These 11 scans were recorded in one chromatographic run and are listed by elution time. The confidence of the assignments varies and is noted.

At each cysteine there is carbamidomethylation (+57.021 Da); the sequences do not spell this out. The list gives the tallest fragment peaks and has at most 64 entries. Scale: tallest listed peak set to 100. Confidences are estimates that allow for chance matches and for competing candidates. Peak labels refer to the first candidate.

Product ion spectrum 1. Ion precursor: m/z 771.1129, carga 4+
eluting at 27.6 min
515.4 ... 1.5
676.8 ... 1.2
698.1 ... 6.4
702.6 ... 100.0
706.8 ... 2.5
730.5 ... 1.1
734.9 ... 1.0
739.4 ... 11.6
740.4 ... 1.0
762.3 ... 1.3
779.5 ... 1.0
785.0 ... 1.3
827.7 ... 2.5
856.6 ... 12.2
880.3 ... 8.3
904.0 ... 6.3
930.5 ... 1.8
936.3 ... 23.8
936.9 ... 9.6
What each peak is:
y20³⁺: 706.8
y25³⁺: 880.3
y26³⁺: 904.0
y27³⁺: 936.3
First choice: AGFPAASQYAHPCPGPPTAGHTEPPSEPPR
Estimated probability: 90%
Mods: only the fixed ones | Bonds covered: 4 of 29 | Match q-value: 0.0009 | Measured neutral mass: 3080.422 Da | Residues the ladder does not order: A1-F3, A6-A10, H11-R30

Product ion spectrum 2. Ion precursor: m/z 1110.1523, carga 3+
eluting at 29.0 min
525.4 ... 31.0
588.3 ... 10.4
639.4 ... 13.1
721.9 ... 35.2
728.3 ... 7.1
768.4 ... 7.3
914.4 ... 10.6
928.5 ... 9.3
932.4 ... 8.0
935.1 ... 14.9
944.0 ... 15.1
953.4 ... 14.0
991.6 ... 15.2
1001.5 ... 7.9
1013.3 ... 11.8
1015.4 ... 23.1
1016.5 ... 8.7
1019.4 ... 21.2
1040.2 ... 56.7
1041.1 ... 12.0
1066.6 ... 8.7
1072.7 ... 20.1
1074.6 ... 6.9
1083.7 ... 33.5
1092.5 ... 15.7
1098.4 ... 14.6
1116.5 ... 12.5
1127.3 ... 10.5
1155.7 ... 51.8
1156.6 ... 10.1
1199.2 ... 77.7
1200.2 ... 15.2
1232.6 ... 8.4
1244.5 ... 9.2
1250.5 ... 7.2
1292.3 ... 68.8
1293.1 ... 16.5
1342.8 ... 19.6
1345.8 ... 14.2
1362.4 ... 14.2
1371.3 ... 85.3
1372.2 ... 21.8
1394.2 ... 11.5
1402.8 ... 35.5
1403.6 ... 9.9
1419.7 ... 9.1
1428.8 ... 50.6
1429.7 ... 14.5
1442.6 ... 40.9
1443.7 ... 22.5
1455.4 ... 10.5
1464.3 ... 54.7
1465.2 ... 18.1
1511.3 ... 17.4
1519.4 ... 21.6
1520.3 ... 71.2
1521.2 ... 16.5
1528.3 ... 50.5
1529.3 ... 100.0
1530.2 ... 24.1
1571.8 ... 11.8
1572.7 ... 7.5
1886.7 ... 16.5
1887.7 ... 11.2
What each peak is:
y5: 525.4
b5: 588.3
y6: 639.4
y13²⁺: 721.9
b7-H2O: 728.3
y7: 768.4
y8: 928.5
b8: 932.4
b17-H2O²⁺: 935.1
b17²⁺: 944.0
y17²⁺: 991.6
b9-H2O: 1001.5
y9: 1015.4
y9 13C: 1016.5
b9: 1019.4
y18²⁺: 1040.2
y29³⁺: 1072.7
y19-H2O²⁺: 1074.6
y19²⁺: 1083.7
y10: 1116.5
y20²⁺: 1127.3
y21²⁺: 1155.7
y22²⁺: 1199.2
b12-H2O: 1232.6
y11: 1244.5
b12: 1250.5
y23²⁺: 1292.3
y24²⁺: 1342.8
b24²⁺ or y12: 1345.8
y25²⁺: 1371.3
b25²⁺: 1402.8
y26-H2O²⁺: 1419.7
y26²⁺: 1428.8
y13: 1442.6
y13 13C: 1443.7
y27²⁺: 1464.3
b28-H2O²⁺: 1520.3
y28²⁺: 1528.3
b28²⁺: 1529.3
y14: 1571.8
y14 13C: 1572.7
b17: 1886.7
b17 13C: 1887.7
First choice: ICQADGTWSGSSPHCIEPTQTSCENPGVPR
Estimated probability: 99%
Mods: only the fixed ones | Bonds covered: 23 of 29 | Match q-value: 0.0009 | Measured neutral mass: 3327.435 Da | Residues the ladder does not order: H14-I16, P18-T19, P26-V28, P29-R30

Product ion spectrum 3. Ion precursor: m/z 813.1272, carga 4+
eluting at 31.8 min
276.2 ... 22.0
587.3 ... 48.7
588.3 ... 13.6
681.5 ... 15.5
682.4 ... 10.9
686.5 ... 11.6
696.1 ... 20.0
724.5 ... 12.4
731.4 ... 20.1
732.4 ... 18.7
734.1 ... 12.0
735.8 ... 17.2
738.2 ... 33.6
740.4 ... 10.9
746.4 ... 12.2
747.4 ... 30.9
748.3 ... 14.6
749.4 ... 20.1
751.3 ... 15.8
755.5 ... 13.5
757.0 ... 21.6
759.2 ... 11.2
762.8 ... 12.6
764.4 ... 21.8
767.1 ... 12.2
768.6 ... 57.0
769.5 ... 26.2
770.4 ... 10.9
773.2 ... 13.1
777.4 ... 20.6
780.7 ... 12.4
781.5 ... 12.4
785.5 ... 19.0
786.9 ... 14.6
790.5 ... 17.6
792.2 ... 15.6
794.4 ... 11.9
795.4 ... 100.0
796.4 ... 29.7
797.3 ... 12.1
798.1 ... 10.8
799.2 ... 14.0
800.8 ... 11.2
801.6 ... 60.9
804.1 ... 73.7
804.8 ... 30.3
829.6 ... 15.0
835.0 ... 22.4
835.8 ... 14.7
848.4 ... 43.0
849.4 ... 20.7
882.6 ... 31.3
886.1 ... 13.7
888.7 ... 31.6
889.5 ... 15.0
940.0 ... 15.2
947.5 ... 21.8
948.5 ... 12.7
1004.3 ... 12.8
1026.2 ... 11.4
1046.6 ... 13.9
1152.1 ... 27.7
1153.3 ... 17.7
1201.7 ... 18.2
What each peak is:
y5: 587.3
y5 13C: 588.3
b13²⁺: 731.4
y13²⁺: 746.4
y6: 747.4
y6 13C: 748.3
b21³⁺: 768.6
b7 or b22³⁺: 801.6
y7: 848.4
y7 13C: 849.4
b24³⁺: 888.7
y8: 947.5
y8 13C: 948.5
y9: 1046.6
b21²⁺: 1152.1
b22²⁺: 1201.7
First choice: GPVHLHCSVSVCQPAETPSCVVTCPDLSR
Estimated probability: 90%
Mods: only the fixed ones | Bonds covered: 7 of 28 | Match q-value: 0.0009 | Measured neutral mass: 3248.480 Da | Residues the ladder does not order: G1-Q13, P14-E16, T17-C20, P25-R29

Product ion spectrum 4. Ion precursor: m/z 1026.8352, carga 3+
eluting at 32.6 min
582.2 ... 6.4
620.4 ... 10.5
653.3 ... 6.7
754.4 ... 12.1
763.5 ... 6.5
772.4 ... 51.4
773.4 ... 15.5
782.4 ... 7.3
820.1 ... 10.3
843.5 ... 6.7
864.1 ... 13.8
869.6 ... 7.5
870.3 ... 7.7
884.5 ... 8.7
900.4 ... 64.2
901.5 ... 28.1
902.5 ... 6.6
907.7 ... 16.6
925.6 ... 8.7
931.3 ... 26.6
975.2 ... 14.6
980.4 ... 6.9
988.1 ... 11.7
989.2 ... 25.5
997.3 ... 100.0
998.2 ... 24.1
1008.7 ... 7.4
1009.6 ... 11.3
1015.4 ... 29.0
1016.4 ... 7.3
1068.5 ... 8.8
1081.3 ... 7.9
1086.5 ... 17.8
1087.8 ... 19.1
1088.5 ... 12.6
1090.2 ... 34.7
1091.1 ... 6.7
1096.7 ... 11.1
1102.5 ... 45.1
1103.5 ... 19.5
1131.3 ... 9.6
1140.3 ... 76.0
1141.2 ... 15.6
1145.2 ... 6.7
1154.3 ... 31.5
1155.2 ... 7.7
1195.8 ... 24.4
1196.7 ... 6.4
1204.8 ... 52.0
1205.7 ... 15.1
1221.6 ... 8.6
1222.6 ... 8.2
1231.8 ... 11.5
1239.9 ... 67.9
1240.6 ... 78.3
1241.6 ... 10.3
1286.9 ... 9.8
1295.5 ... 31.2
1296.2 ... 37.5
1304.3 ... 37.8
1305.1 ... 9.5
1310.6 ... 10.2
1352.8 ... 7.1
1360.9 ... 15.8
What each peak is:
b6-H2O: 582.2
y11²⁺: 620.4
b7-H2O: 653.3
y6-H2O or y14-H2O²⁺: 754.4
y14²⁺: 763.5
y6: 772.4
y6 13C: 773.4
b8-H2O: 782.4
y15²⁺: 820.1
y7: 843.5
b9-NH3: 870.3
y16²⁺: 884.5
y8: 900.4
y8 13C: 901.5
y25³⁺: 907.7
y26³⁺: 931.3
b19²⁺: 989.2
y18²⁺: 997.3
y9 or b10: 1015.4
b11-H2O: 1068.5
b11: 1086.5
b21²⁺: 1090.2
y20²⁺: 1096.7
y10: 1102.5
y10 13C: 1103.5
y21²⁺: 1140.3
b23-H2O²⁺: 1145.2
b23²⁺: 1154.3
y22²⁺: 1204.8
y11-H2O: 1221.6
y23²⁺: 1239.9
y24²⁺: 1304.3
y12: 1310.6
y25²⁺: 1360.9
First choice: TGEALQAESQAPKELSQAHSDGAPLWNSR
Estimated probability: 99%
Mods: none | Bonds covered: 17 of 28 | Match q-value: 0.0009 | Measured neutral mass: 3077.484 Da | Residues the ladder does not order: T1-E3, Q10-A11, P12-K13, S16-Q17, S20-D21, P24-R29

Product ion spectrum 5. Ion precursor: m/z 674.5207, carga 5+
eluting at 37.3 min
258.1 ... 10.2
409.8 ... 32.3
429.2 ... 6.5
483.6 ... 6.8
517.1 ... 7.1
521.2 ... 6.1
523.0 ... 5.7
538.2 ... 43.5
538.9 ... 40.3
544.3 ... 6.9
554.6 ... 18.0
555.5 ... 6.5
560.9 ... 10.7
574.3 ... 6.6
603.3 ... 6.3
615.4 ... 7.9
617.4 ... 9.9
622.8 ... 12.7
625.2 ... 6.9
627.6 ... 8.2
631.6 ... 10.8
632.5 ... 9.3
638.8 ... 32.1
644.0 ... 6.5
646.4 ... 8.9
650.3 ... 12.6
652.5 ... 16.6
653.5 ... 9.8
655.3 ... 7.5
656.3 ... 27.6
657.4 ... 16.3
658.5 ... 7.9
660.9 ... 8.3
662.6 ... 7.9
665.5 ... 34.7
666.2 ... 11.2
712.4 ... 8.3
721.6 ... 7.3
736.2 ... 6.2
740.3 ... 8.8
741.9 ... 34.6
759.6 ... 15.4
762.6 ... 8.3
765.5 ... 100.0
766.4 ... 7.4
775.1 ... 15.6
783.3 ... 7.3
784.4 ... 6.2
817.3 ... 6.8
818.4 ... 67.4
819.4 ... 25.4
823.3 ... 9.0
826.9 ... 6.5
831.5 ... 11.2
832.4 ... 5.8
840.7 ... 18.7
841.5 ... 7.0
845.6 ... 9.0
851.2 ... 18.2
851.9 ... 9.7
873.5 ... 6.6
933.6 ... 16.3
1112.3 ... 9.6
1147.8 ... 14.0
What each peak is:
y7²⁺: 409.8
b8²⁺: 483.6
y4: 521.2
y9²⁺: 538.2
b15³⁺: 560.9
b16³⁺: 622.8
y5: 650.3
b17³⁺: 665.5
b13²⁺: 740.3
b20³⁺: 741.9
b21³⁺: 765.5
y7: 818.4
b15-H2O²⁺: 831.5
b15²⁺: 840.7
y15²⁺: 845.6
b23³⁺: 851.2
b16²⁺: 933.6
b20²⁺: 1112.3
b21²⁺: 1147.8
First choice: HSQHSFLEPEASESIWKTGAAPCPAEQAFR
Estimated probability: 90%
Mods: only the fixed ones | Bonds covered: 10 of 29 | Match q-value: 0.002 | Measured neutral mass: 3367.567 Da | Residues the ladder does not order: H1-E8, P9-E13, S14-I15, T18-A20, P22-C23, P24-A25, Q27-R30

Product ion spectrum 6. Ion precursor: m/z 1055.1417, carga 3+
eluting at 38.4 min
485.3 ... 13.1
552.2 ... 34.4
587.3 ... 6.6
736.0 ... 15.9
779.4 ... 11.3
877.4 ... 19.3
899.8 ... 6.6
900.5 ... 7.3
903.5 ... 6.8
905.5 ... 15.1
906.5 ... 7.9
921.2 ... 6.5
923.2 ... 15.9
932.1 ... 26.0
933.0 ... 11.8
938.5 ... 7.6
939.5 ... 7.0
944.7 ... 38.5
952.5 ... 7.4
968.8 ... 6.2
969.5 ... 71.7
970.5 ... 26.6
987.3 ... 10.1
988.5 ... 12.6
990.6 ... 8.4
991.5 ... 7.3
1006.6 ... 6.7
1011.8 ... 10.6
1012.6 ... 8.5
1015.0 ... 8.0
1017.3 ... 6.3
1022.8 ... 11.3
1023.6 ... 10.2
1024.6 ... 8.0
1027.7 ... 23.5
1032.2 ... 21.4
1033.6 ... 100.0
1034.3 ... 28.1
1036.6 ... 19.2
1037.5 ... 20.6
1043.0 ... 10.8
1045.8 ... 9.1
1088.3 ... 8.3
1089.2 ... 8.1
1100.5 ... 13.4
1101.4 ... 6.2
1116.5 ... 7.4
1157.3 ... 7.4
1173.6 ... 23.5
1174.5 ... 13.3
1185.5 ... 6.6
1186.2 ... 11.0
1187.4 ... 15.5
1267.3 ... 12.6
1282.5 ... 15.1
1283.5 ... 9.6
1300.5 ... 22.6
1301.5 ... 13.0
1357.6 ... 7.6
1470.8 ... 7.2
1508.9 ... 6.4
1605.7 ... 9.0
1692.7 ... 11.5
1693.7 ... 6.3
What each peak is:
y8²⁺ or b5-H2O: 485.3
y10²⁺: 587.3
y13²⁺: 736.0
y14²⁺ or y22-H2O³⁺: 779.4
y8-NH3: 952.5
y8: 969.5
y8 13C: 970.5
b29³⁺: 1006.6
y19-H2O²⁺: 1015.0
y9: 1116.5
y10: 1173.6
y10 13C: 1174.5
y13: 1470.8
First choice: CTSPGGSYGHLSIGTMSPSLGFPAQM[Oxidation]NHQK
Estimated probability: 90%
Mods: oxidation on M26 | Bonds covered: 5 of 29 | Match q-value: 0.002 | Measured neutral mass: 3162.403 Da | Residues the ladder does not order: C1-S17, P18-L20, P23-Q29

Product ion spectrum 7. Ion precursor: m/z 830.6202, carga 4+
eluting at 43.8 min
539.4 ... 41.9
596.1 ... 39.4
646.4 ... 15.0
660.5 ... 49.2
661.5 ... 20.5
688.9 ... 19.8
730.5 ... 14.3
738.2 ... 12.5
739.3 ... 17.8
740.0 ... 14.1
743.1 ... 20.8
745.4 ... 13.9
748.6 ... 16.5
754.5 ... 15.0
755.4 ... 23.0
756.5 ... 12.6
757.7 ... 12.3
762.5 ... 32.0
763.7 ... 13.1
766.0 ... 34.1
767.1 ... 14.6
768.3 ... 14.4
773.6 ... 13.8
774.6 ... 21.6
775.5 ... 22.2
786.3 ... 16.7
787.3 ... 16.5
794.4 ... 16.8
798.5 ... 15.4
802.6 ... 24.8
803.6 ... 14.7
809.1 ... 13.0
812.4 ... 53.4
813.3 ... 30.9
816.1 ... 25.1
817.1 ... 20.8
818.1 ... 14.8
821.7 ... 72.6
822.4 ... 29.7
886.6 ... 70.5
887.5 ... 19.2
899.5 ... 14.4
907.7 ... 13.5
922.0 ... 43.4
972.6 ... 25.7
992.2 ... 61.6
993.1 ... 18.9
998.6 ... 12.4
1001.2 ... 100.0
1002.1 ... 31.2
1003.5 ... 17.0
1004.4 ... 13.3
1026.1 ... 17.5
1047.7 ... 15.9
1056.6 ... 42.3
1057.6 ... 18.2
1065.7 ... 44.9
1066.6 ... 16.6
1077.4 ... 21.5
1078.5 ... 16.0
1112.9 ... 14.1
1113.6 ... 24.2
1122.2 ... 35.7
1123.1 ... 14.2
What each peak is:
b8²⁺: 539.4
b9²⁺: 596.1
b10²⁺: 660.5
b11²⁺: 688.9
b5: 755.4
b5 13C: 756.5
y14²⁺: 762.5
y16²⁺: 886.6
y17²⁺: 922.0
y18²⁺: 972.6
y19²⁺: 1001.2
y20²⁺: 1065.7
b8: 1077.4
b8 13C: 1078.5
y21²⁺: 1122.2
First choice: FYFHCPPQLEGTATFGNHSSGDFDDGFLR
Estimated probability: 90%
Mods: only the fixed ones | Bonds covered: 8 of 28 | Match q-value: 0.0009 | Measured neutral mass: 3318.452 Da | Residues the ladder does not order: F1-C5, P6-Q8, T14-F15, G16-R29

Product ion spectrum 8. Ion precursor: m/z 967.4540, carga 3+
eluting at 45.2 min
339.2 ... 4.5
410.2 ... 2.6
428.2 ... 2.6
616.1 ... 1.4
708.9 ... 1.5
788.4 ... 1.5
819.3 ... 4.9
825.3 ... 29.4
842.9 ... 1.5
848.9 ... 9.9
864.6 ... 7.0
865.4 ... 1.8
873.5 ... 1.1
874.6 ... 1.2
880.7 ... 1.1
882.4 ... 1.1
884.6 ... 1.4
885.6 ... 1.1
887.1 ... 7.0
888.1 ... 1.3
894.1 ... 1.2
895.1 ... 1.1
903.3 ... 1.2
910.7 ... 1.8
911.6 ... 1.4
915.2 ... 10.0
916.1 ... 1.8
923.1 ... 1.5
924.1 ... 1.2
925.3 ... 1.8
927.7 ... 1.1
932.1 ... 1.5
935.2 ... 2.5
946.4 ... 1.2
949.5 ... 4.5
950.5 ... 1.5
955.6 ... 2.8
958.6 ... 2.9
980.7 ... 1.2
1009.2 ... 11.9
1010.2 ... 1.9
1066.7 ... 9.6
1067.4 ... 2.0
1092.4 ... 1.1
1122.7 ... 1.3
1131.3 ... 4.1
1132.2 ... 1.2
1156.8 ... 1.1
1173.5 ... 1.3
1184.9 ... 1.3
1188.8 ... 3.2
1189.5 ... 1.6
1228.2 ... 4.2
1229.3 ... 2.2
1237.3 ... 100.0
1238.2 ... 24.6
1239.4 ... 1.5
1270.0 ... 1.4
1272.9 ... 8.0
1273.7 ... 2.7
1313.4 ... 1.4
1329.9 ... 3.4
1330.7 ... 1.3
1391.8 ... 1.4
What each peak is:
b3-H2O: 339.2
b4-H2O: 410.2
b4: 428.2
y22³⁺: 825.3
y23³⁺: 848.9
y15²⁺: 864.6
y24³⁺: 887.1
y16²⁺: 915.2
y18²⁺: 1009.2
y19²⁺: 1066.7
y20²⁺: 1131.3
y21²⁺: 1188.8
y22-H2O²⁺: 1228.2
y22²⁺: 1237.3
y23²⁺: 1272.9
y24²⁺: 1329.9
First choice: ELNAPDEDGMTPTLWAAYHGNLESLR
Estimated probability: 99%
Mods: none | Bonds covered: 9 of 25 | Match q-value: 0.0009 | Measured neutral mass: 2899.340 Da | Residues the ladder does not order: E1-L2, G9-M10, P12-R26

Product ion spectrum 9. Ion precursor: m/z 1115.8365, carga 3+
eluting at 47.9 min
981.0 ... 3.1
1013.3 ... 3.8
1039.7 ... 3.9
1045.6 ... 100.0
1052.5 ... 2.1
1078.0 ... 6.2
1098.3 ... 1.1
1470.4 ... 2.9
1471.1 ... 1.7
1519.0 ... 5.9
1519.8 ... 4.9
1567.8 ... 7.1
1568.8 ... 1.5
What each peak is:
b11: 1045.6
y25²⁺: 1470.4
y26²⁺: 1519.0
First choice: DPPPPGTQGVVYFADDDNTYSRELFEEMR
Estimated probability: 60%
Measured neutral mass: 3344.488 Da

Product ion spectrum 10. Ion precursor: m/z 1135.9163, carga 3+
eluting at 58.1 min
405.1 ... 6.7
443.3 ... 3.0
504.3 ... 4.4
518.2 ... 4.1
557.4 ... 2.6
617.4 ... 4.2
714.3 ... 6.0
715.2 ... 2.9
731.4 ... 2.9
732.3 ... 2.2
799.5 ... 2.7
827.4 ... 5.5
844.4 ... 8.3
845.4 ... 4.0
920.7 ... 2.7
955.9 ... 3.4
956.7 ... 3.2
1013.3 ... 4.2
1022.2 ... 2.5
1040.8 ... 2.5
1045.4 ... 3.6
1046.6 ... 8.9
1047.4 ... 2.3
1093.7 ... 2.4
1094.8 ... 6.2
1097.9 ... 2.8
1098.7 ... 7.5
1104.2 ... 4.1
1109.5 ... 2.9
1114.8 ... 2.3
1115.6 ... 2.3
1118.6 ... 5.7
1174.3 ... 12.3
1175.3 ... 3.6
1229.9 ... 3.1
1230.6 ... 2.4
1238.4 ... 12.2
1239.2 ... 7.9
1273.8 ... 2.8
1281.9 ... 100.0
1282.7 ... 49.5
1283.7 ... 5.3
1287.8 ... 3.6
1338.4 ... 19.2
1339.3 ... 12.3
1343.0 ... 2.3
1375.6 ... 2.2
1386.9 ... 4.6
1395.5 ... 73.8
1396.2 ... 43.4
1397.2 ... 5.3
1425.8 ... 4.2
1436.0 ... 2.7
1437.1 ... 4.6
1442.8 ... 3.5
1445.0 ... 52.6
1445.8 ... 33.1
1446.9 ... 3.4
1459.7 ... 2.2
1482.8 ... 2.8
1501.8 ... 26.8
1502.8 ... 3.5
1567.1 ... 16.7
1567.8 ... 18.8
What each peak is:
b3: 405.1
b4: 518.2
b6-NH3: 714.3
b6-NH3 13C: 715.2
b6: 731.4
b7-NH3: 827.4
b7: 844.4
b7 13C: 845.4
y16²⁺: 920.7
y20²⁺: 1174.3
y21²⁺: 1238.4
y22²⁺: 1281.9
y23²⁺: 1338.4
y24²⁺ or b23²⁺: 1395.5
y25²⁺: 1445.0
y27²⁺: 1567.1
First choice: ICMIVNISQCYLAYDETLNVLKFSAIAQK
Estimated probability: 90%
Mods: only the fixed ones | Bonds covered: 8 of 28 | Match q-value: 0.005 | Measured neutral mass: 3404.727 Da | Residues the ladder does not order: I1-C2, V5-N6, C10-A13, Y14-K29

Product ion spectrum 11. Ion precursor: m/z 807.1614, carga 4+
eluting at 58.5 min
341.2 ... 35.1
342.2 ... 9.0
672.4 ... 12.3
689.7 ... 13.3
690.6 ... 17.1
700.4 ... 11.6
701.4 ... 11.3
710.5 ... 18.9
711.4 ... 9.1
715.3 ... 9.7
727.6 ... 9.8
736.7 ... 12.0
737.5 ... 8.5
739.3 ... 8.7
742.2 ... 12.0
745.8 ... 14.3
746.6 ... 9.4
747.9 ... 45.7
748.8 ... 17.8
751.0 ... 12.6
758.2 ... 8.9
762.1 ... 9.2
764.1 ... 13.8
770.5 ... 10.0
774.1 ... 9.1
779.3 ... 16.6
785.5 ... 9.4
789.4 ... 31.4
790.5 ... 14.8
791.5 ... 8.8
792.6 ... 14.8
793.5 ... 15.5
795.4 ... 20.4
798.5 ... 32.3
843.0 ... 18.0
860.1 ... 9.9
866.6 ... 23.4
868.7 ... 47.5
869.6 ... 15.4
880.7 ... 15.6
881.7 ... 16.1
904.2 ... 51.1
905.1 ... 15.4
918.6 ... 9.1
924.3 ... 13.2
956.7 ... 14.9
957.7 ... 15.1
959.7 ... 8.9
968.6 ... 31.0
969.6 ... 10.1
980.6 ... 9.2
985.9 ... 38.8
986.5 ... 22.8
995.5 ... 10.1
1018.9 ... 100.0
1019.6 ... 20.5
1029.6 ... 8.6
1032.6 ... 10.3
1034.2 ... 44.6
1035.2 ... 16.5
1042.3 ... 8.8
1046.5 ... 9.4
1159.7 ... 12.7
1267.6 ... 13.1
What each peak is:
y3: 341.2
b7: 700.4
b13²⁺: 710.5
y19³⁺: 727.6
b14²⁺: 745.8
y13²⁺: 747.9
y22³⁺: 843.0
b16²⁺: 866.6
y15²⁺: 868.7
y23³⁺: 880.7
y16²⁺: 904.2
b17²⁺ or b25³⁺: 924.3
b9 or y17-H2O²⁺: 959.7
y17²⁺: 968.6
y26³⁺: 985.9
y27³⁺: 1018.9
b10-NH3: 1029.6
y18²⁺: 1034.2
b10: 1046.5
b11: 1159.7
First choice: TAVSDILKMSLMEAQIDTNVEHMIVDPPK
Estimated probability: 99%
Mods: none | Bonds covered: 11 of 28 | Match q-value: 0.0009 | Measured neutral mass: 3224.616 Da | Residues the ladder does not order: T1-A2, S4-I6, K8-S10, Q15-I16, D17-D26, P27-K29

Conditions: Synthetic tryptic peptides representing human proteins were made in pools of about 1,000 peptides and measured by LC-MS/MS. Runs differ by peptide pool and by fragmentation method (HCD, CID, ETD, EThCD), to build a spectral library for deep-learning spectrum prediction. Sample details: run type: standard; material: synthetic tryptic peptide pool. Instrument used: Orbitrap Fusion ETD. Fragmentation used: CID. Fragment m/z values are accurate only to about 0.5. Material: synthetic peptides.